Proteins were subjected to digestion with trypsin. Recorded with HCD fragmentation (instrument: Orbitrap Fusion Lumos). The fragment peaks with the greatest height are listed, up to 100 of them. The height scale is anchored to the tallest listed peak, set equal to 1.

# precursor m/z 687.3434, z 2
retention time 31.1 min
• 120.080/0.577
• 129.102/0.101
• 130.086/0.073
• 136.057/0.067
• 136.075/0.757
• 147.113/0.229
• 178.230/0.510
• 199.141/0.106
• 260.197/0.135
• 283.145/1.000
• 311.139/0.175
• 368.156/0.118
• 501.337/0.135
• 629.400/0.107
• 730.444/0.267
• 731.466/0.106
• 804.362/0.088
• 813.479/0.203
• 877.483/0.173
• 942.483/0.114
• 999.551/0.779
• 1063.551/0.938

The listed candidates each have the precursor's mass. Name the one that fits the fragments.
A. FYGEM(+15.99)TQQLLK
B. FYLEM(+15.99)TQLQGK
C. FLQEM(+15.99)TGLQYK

Option: A; peptide: FYGEM(+15.99)TQQLLK.

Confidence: 99%
Peak assignments: 120.080 -> F immonium, 129.102 -> y(1)-H2O, 130.086 -> y(1)-NH3, 136.075 -> Y immonium, 147.113 -> y(1), 260.197 -> y(2), 283.145 -> a(2), 311.139 -> b(2), 368.156 -> b(3), 501.337 -> y(4), 629.400 -> y(5), 730.444 -> y(6), 813.479 -> y(7)-CH4SO, 877.483 -> y(7), 999.551 -> y(9)-CH4SO, 1063.551 -> y(9)